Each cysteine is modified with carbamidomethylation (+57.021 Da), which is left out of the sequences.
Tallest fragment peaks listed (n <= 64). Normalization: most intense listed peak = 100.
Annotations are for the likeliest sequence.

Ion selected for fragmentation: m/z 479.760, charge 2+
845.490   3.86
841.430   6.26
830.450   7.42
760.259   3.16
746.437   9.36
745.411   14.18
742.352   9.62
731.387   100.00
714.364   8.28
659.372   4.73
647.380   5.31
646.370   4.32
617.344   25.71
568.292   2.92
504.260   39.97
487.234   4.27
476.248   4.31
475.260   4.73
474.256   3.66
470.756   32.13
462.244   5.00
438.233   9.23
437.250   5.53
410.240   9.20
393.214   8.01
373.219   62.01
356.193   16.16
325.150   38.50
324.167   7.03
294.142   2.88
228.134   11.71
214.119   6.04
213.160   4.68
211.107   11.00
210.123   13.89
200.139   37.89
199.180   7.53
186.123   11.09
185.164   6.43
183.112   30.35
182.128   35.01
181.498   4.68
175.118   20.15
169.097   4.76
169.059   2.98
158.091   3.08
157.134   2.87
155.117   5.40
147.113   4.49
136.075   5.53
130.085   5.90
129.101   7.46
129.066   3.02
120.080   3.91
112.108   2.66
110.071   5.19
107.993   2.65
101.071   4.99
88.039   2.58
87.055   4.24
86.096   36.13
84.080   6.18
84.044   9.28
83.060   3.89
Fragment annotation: 175.118 [y1 +R] | 373.219 [y3 +PT] | 504.260 [y4 +M] | 617.344 [y5 +L] | 731.387 [y6 +N] | 830.450 [y7 +V] | 228.134 [b2 +QV] | 158.091 [y1-NH3] | 356.193 [y3-NH3] | 487.234 [y4-NH3] | 714.364 [y6-NH3] | 210.123 [b2-H2O] | 211.107 [b2-NH3] | 324.167 [b3-H2O] | 325.150 [b3-NH3] | 437.250 [b4-H2O] | 438.233 [b4-NH3] | 568.292 [b5-H2O] | 101.071 [a1] | 200.139 [a2] | 470.756 [parent-H2O++] | 186.123 [internal VN-CO] | 214.119 [internal VN] | 84.044 [Q-NH3 immonium] | 86.096 [L/I immonium] | 87.055 [N immonium]
Best candidate: QVNLMPTR
Estimated confidence: secure, 99%
Elemental formula: C40H71N13O12S
Monoisotopic mass: 957.5066 Da
Protein: Uncharacterized protein (TGME49_217680, S8EUV4)
Location: 1746-1753
Organism: Toxoplasma gondii
Neutral mass: 957.505 Da
Residues whose order the peaks leave open: P6-T7

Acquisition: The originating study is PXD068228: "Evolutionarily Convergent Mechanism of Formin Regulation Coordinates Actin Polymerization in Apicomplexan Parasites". This one is from Toxoplasma gondii ME49. The peptides result from digestion with trypsin. Run on Orbitrap Eclipse.